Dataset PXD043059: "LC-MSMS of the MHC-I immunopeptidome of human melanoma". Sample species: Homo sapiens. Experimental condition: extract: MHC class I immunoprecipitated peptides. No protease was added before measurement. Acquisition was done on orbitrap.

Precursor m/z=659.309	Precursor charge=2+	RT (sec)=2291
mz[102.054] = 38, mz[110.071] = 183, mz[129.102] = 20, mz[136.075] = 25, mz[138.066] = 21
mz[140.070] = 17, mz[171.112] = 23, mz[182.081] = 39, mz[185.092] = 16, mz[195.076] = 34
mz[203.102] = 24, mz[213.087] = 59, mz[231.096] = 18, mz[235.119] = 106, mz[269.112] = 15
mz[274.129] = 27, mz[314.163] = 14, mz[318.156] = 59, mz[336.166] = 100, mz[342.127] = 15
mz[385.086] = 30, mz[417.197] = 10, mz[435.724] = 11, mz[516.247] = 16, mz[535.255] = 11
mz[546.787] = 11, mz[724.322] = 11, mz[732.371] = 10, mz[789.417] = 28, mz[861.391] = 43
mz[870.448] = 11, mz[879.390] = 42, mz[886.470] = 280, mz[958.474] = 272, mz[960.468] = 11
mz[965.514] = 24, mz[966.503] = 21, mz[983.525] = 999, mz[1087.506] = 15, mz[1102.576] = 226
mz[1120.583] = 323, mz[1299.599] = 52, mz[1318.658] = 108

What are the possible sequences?
- ETEPERHLGSY [secure]

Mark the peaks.
182.081 (y1) | 269.112 (y2) | 732.371 (y6) | 958.474 (y8) | 1087.506 (y9) | 231.096 (b2) | 879.390 (b7) | 535.255 (y9-H2O++) | 213.087 (b2-H2O) | 342.127 (b3-H2O) | 724.322 (b6-H2O) | 861.391 (b7-H2O) | 516.247 (b9-H2O++) | 102.054 (a1) | 203.102 (a2) | 110.071 (imm H) | 136.075 (imm Y)

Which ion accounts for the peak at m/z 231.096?
m/z 231.096 is due to b2, that is, the first 2 residues (ET), charge 1+.